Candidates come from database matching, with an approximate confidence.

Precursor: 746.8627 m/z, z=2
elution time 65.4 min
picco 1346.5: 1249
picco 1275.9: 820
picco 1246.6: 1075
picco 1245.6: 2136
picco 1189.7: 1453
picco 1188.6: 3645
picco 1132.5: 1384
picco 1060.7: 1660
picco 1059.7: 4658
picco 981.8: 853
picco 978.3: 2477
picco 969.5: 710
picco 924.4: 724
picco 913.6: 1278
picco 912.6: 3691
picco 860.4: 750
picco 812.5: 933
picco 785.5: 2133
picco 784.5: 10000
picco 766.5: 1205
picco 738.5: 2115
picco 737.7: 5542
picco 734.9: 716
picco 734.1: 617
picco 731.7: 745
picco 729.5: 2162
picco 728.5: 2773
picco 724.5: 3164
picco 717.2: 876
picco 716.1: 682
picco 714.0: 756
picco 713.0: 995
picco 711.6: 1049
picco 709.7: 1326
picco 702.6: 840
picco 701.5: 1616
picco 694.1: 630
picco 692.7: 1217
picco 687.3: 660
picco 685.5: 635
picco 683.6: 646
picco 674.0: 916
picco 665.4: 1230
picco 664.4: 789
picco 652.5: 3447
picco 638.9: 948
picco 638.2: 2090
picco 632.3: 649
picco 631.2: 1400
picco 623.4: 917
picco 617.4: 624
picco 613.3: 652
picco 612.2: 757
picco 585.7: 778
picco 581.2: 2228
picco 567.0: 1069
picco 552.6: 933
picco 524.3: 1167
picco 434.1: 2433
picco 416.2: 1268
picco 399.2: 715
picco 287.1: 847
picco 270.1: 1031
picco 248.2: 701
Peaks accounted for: 248.2 is y2, 287.1 is b2-18, 416.2 is b3-18, 434.1 is b3, 524.3 is y4, 581.2 is b4, 623.4 is b9^2+, 674.0 is b10^2+, 687.3 is y5, 737.7 is p-18^2+, 766.5 is y6-18, 784.5 is y6, 785.5 is y6 13C, 912.6 is y7, 913.6 is y7 13C, 969.5 is b7, 1059.7 is y8, 1060.7 is y8 13C, 1132.5 is b8, 1188.6 is y9, 1189.7 is y9 13C, 1245.6 is b9, 1246.6 is b9 13C, 1346.5 is b10
Hits:
1. [+57.0215]-C[+57.0215]SEFKPYYLTK (confidence 0.90)
Modified residues: carbamidomethylation on the N-terminus and carbamidomethylation on C1 | Calculated monoisotopic mass: 1491.7068 Da | Backbone bonds with an ion: 9 of 10 | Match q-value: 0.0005 | Organism: Staphylococcus aureus | Neutral mass: 1491.711 Da | Residues whose order the peaks leave open: C1-S2

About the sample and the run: Taxon: Staphylococcus aureus subsp. aureus str. Newman. Sample details: strain: Newman; material: cells; medium: chemically defined medium without methionine; treatment: methionine addition after methionine deprivation; dose: 10 mM methionine; time: 60 min after methionine addition; method: Orbitrap Elite, label-free. Cleaved with trypsin. Tandem mass spectra were obtained by CID. Expect fragment mass errors of up to 0.5 m/z.